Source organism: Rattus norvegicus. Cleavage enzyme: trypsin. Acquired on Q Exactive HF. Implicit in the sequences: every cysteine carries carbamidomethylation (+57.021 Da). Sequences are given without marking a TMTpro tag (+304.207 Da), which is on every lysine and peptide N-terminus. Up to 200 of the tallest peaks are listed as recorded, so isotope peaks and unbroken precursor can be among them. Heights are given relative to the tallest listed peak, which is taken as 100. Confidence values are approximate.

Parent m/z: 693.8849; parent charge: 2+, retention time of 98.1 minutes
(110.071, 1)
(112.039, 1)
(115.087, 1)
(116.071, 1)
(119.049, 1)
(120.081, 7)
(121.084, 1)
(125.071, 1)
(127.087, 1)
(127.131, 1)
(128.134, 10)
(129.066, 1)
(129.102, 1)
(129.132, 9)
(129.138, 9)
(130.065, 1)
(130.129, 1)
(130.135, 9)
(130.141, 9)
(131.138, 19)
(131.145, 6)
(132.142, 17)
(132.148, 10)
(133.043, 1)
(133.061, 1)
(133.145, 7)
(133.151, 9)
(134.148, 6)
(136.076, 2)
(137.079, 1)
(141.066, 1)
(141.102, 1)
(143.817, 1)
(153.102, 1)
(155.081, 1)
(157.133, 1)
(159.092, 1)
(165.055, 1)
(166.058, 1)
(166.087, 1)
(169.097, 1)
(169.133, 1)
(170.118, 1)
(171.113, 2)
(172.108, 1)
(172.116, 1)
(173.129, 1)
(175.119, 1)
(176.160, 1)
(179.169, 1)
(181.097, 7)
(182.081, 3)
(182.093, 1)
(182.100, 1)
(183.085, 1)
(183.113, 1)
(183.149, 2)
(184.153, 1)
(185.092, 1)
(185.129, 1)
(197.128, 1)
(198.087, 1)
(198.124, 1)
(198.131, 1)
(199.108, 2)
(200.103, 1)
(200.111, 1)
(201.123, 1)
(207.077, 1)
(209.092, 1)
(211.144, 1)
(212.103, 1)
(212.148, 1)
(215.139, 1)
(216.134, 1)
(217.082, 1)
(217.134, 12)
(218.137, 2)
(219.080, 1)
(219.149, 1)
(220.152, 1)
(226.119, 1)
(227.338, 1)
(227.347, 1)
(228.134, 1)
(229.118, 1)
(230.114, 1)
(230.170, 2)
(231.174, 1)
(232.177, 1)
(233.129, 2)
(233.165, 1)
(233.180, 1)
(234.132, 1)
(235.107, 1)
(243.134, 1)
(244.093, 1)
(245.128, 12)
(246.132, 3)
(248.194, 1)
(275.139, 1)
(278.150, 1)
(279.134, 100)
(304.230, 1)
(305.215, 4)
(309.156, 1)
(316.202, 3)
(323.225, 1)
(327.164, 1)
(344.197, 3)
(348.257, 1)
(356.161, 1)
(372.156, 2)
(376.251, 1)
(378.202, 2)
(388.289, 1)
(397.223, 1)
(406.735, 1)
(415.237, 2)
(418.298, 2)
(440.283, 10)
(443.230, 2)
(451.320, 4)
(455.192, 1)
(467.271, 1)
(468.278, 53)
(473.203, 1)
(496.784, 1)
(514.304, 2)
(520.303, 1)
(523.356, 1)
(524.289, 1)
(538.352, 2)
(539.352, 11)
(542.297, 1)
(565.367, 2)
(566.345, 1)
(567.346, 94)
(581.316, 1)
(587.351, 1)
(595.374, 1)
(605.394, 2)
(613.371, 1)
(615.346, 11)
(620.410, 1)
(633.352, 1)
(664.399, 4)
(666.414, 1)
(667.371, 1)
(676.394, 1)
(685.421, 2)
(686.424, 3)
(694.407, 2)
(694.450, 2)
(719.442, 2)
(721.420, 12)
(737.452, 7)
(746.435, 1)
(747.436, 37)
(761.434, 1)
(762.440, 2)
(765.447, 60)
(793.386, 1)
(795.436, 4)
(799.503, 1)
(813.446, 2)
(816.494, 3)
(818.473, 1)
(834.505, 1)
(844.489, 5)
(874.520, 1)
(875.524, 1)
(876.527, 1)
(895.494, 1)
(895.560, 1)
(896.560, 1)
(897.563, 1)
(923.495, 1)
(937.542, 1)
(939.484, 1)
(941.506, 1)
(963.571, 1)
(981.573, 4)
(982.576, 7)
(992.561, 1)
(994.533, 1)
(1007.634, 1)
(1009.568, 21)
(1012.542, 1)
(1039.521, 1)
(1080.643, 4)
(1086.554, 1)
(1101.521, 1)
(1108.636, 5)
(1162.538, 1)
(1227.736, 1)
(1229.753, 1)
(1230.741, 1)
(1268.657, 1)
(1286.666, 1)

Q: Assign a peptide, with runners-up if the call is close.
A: YVPTPFVPY (near certain)

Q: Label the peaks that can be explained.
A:
y2: 279.134
b2: 567.346
b4: 765.447
b1: 468.278
b4-18: 747.436
b6: 1009.568
reporter ion: 131.138
reporter ion: 132.142
internal PF: 245.128
internal PF-28: 217.134
a2: 539.352
reporter ion: 128.134
a1: 440.283
reporter ion: 132.148
reporter ion: 129.138
reporter ion: 130.141
reporter ion: 133.151
reporter ion: 129.132
reporter ion: 130.135
reporter ion: 133.145
internal PT-18: 181.097
a4: 737.452
Imm-F: 120.081
reporter ion: 131.145
reporter ion: 134.148
b5-18: 844.489
b7: 1108.636
intact tag: 305.215
b3: 664.399
a6: 981.573
a7: 1080.643
internal PFV: 344.197
internal PF 13C: 246.132
y1: 182.081
internal PF-28 13C: 218.137
y3: 378.202
internal PTPF: 443.230
internal PT: 199.108
Imm-Y: 136.076
internal PT-28: 171.113
internal PTPFV: 542.297
internal VP: 197.128
internal VP-28: 169.133
internal PT-18 13C: 182.100
Imm-F 13C: 121.084
y1 13C: 183.085
Imm-Y 13C: 137.079
internal VP 13C: 198.131
internal PT-28 13C: 172.116
reporter ion: 130.129
internal PT 13C: 200.111
reporter ion: 127.131

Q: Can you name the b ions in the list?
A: b1, b2, b3, b4, b6 and b7.